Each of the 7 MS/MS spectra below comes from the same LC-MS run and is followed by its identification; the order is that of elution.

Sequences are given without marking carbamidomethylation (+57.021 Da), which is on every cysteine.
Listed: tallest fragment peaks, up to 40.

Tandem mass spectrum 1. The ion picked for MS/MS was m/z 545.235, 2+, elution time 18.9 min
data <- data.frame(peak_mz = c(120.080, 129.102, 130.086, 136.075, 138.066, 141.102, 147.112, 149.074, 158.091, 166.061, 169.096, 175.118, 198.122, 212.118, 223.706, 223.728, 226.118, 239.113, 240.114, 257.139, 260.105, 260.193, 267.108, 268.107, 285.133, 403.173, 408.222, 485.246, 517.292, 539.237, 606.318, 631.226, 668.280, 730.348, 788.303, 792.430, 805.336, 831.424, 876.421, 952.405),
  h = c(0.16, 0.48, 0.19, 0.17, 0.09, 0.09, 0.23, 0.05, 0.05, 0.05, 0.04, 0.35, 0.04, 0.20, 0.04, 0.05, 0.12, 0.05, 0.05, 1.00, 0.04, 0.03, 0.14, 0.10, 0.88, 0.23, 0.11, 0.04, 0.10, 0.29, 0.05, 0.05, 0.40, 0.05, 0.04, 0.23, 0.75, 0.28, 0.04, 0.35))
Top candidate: HFHEGCFR
Confidence: 0.99
Modified residues: only the fixed ones; Molecular formula: C48H64N16O12S; Calculated mass: 1088.4610 Da; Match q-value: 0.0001
Annotation:
mz,ion
120.080,imm F
158.091,y1-NH3+
175.118,y1+
239.113,internal HE-CO
257.139,a2+
267.108,internal HE
285.133,b2+
403.173,y6++
539.237,y4+
668.280,y5+
805.336,y6+
952.405,y7+

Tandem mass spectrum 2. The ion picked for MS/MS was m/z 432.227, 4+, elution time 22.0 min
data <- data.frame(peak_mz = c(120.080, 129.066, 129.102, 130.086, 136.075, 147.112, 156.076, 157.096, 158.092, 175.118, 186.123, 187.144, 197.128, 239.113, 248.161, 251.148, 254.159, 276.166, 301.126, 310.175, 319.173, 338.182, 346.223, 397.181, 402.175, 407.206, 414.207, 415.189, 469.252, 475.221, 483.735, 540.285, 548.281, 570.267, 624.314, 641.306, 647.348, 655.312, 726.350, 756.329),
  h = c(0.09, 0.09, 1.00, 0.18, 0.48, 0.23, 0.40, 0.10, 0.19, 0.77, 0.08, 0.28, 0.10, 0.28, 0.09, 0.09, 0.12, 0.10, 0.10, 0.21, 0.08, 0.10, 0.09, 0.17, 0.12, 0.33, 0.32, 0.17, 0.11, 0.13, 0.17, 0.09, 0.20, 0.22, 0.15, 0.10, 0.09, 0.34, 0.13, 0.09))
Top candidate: KTLEQHDNIVTHYK
Confidence: 0.90
Modified residues: none; Molecular formula: C76H120N22O24; Calculated mass: 1724.8846 Da; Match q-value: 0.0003
Annotation:
mz,ion
129.102,y1-H2O+
130.086,y1-NH3+
136.075,imm Y
147.112,y1+
310.175,y2+
338.182,internal VTH
402.175,internal THY
475.221,b8-NH3++
483.735,b8++
548.281,y4+
647.348,y5+

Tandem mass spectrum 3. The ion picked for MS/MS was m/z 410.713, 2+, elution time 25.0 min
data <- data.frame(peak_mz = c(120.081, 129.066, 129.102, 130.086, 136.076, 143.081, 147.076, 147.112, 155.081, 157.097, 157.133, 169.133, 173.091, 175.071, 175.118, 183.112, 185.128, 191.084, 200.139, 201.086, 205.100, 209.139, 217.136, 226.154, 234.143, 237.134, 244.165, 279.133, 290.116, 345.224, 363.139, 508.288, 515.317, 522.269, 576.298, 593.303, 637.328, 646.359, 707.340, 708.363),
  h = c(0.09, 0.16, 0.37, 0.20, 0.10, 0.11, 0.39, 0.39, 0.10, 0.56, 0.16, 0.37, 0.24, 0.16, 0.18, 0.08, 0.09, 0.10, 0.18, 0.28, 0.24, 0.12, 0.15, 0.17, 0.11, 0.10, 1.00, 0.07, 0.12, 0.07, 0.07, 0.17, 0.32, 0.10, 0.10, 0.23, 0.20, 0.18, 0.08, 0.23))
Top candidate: LMLNDSK
Confidence: 0.85
Modified residues: none; Molecular formula: C34H61N9O12S; Calculated mass: 819.4160 Da; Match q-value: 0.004
Annotation:
mz,ion
129.102,y1-H2O+
130.086,y1-NH3+
147.112,y1+
217.136,a2+
234.143,y2+
576.298,y5+
707.340,y6+

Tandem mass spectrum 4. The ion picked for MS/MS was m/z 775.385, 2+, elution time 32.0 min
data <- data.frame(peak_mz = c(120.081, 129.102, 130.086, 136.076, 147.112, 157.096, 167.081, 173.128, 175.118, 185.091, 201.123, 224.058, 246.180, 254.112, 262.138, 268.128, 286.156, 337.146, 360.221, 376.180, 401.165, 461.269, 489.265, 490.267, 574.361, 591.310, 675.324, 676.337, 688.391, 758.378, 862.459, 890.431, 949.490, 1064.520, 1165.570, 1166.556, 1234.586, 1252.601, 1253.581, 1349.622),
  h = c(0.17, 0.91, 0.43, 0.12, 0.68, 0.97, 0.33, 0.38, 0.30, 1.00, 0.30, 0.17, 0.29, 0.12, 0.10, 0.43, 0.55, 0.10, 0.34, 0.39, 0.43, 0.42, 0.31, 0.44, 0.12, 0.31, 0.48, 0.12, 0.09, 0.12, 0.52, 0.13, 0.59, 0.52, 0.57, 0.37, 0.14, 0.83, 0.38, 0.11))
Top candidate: LSPSTDSSSNLTNVK
Confidence: 0.99
Modified residues: none; Molecular formula: C63H108N18O27; Calculated mass: 1548.7631 Da; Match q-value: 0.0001
Annotation:
mz,ion
129.102,y1-H2O+
130.086,y1-NH3+
147.112,y1+
157.096,internal SP-CO
167.081,internal SP-H2O
173.128,a2+
185.091,internal SP
201.123,b2+
246.180,y2+
360.221,y3+
401.165,internal PSTD
461.269,y4+
574.361,y5+
675.324,y13++
688.391,y6+
862.459,y8+
949.490,y9+
1064.520,y10+
1165.570,y11+
1234.586,y12-H2O+
1252.601,y12+
1349.622,y13+

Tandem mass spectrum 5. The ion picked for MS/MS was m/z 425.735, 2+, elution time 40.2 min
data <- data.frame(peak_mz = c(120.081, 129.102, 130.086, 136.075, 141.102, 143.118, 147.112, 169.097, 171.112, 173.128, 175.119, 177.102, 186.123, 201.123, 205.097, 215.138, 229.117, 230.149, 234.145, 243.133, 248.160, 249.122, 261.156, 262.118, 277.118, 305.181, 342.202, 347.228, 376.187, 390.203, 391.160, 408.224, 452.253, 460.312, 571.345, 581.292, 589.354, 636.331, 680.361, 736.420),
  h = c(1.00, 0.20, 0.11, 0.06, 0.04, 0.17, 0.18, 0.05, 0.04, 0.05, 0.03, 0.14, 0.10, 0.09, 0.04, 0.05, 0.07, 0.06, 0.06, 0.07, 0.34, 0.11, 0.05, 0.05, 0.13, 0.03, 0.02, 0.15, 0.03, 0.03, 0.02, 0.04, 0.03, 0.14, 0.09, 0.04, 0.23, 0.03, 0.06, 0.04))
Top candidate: GGFEIVTK
Confidence: 0.99
Modified residues: none; Molecular formula: C39H63N9O12; Calculated mass: 849.4596 Da; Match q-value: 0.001
Annotation:
mz,ion
120.081,imm F
129.102,y1-H2O+
130.086,y1-NH3+
147.112,y1+
173.128,internal VT-CO
177.102,internal GF-CO
201.123,internal VT
205.097,internal GF
215.138,internal EI-CO
230.149,y2-H2O+
243.133,internal EI
248.160,y2+
249.122,internal FE-CO
262.118,b3+
277.118,internal FE
342.202,internal EIV
347.228,y3+
390.203,internal FEI
391.160,b4+
460.312,y4+
571.345,y5-H2O+
589.354,y5+
736.420,y6+

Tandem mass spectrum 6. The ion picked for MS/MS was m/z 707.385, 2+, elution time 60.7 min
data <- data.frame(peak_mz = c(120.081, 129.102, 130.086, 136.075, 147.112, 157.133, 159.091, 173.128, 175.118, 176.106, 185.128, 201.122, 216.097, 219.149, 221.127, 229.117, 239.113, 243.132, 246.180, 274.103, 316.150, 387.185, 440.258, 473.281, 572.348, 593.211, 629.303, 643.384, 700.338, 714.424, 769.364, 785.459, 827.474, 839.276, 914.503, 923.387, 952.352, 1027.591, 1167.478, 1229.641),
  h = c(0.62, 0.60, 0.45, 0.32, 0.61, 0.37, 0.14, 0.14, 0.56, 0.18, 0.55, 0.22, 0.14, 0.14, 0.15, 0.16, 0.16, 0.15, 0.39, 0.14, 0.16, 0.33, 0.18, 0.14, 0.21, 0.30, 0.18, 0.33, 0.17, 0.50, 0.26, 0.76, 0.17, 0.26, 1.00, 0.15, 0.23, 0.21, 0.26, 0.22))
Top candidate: LASDIEAAAVQAVR
Confidence: 0.99
Modified residues: none; Molecular formula: C60H104N18O21; Calculated mass: 1412.7623 Da; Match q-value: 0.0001
Annotation:
mz,ion
157.133,a2+
175.118,y1+
185.128,b2+
201.122,internal DI-CO
229.117,internal DI
243.132,internal IE
274.103,internal ASD
316.150,internal SDI
387.185,b4+
473.281,y4+
572.348,y5+
643.384,y6+
714.424,y7+
785.459,y8+
914.503,y9+
1027.591,y10+
1229.641,y12+

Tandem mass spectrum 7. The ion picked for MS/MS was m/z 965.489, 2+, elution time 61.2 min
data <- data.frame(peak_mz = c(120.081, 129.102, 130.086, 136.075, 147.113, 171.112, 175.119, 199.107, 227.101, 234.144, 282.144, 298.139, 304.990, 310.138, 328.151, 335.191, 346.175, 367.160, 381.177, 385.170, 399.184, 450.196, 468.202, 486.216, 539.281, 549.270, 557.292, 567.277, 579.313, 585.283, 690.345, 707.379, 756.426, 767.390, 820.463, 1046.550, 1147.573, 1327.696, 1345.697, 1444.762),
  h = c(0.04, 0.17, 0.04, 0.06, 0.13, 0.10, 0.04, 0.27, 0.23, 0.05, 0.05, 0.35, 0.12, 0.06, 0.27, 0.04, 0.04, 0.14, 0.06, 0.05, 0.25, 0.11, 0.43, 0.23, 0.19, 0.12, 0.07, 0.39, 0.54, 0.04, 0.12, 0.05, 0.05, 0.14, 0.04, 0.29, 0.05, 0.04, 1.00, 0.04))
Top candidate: TPEASVPTTPELQPFTSK
Confidence: 0.99
Modified residues: none; Molecular formula: C86H136N20O30; Calculated mass: 1928.9731 Da; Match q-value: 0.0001
Annotation:
mz,ion
120.081,imm F
129.102,y1-H2O+
130.086,y1-NH3+
147.113,y1+
171.112,a2+
199.107,b2+
227.101,internal PE
234.144,y2+
298.139,internal PEA
310.138,b3-H2O+
328.151,b3+
335.191,y3+
346.175,internal PFT
381.177,b4-H2O+
385.170,internal PEAS
399.184,b4+
468.202,b5-H2O+
486.216,b5+
557.292,a6+
567.277,b6-H2O+
579.313,y5+
585.283,b6+
690.345,y6-NH3+
707.379,y6+
820.463,y7+
1046.550,y9+
1327.696,y12-H2O+
1345.697,y12+
1444.762,y13+

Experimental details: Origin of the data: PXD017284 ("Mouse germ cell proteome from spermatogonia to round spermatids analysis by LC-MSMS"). The origin of the sample is Mus musculus. Sample details: material: male germ cells; fraction: fraction 2. Protein digestion was performed with trypsin. The peptide ions were fragmented by HCD; the mass spectrometer was Q Exactive HF.